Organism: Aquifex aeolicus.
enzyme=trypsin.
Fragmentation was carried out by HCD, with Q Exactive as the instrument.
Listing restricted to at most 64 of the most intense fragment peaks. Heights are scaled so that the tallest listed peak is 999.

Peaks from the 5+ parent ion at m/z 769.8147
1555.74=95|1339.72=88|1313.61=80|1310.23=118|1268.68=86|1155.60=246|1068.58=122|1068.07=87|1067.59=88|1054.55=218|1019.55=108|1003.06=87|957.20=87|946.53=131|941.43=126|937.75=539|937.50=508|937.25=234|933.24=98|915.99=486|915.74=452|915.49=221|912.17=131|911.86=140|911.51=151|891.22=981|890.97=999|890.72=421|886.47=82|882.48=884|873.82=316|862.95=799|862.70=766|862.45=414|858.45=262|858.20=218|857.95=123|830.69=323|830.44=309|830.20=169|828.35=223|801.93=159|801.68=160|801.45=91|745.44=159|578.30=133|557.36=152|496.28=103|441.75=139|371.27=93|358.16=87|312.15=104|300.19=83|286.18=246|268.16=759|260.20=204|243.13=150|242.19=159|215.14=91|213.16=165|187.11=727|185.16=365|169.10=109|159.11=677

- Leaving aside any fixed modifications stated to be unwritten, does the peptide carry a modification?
  None.

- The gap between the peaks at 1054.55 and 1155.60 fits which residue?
  Difference 101.05, in line with threonine (T) (residue mass 101.05).

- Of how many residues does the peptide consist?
  The peptide is 35 residues long.

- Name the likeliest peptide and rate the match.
  VSVIEDFDAHLPQFLELKPDVLAITGDHSTPSILK
Conf.: secure

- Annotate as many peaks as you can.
  260.20: y2 +LK
557.36: y5 +PSI
745.44: y7 +ST
441.75: y8^2 +H
1054.55: y10 +GD
1155.60: y11 +T
578.30: y11^2
1268.68: y12 +I
1339.72: y13 +A
882.48: y17^2
946.53: y18^2 +K
1003.06: y19^2 +L
1067.59: y20^2 +E
1310.23: y24^2
873.82: y24^3
911.51: y25^3 +L
957.20: y26^3 +H
187.11: b2 +VS
286.18: b3 +V
242.19: y2-H2O
169.10: b2-H2O
268.16: b3-H2O
159.11: a2
300.19: int. SVI
312.15: int. PDV
358.16: int. IED
496.28: int. PDVLA

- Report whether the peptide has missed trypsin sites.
  None.

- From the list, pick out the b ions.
  b2 and b3.

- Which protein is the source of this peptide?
  Probable 2,3-bisphosphoglycerate-independent phosphoglycerate mutase (apgM, O66820), residues 315 to 349.

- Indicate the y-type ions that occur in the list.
  y2, y5, y7, y8, y10, y11, y12, y13, y17, y18, y19, y20, y24, y25 and y26.